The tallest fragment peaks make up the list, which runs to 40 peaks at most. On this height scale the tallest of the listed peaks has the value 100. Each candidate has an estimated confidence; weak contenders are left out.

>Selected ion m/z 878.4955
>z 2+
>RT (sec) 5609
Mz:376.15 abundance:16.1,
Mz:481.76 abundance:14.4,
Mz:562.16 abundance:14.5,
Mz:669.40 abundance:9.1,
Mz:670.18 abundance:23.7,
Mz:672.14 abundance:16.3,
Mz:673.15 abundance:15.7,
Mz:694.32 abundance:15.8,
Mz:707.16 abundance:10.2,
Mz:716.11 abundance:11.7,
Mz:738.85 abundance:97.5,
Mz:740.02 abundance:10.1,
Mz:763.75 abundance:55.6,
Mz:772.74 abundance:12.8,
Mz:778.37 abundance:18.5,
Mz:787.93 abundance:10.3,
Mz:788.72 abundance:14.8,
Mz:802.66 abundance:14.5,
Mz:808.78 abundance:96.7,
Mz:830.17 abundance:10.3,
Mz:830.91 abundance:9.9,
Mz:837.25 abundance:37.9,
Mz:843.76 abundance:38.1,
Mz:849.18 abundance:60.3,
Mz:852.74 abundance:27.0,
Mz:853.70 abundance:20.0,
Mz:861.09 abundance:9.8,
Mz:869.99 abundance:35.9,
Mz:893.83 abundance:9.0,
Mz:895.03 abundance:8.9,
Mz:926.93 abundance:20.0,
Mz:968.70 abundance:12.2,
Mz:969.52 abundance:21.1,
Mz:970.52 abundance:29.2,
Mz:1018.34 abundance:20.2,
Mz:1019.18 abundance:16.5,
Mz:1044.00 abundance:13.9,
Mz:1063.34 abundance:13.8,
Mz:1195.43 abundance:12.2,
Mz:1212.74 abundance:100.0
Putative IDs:
1. (tmt)-TYSLWSNLWK(tmt) (90%)
Modified residues: a TMT 6/10/11-plex tag on the N-terminus and a TMT 6/10/11-plex tag on K10
Molecular formula: C79[13C]8H128N16[15N]2O20
Protein match: Phosphatidylinositol-3-phosphate phosphatase MTMR7 (Mtmr7, Q9Z2C9)
Species: Mus musculus
Order not shown by the fragments: T1-L4, W5-L8
Peak labels: 376.15: y1, 694.32: b4, 562.16: y2, 1063.34: b7-H2O

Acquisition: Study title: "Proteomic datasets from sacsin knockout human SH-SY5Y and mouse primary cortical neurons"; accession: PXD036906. Organism of origin: Mus musculus. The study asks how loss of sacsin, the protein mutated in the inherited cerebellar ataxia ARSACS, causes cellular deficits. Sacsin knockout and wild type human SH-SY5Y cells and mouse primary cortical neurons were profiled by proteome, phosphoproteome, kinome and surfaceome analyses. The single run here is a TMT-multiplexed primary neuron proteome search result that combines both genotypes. Enzyme used for proteolysis: trypsin. Fragmentation mode: CID. Fragment masses are of low resolution, good to about 0.5 m/z.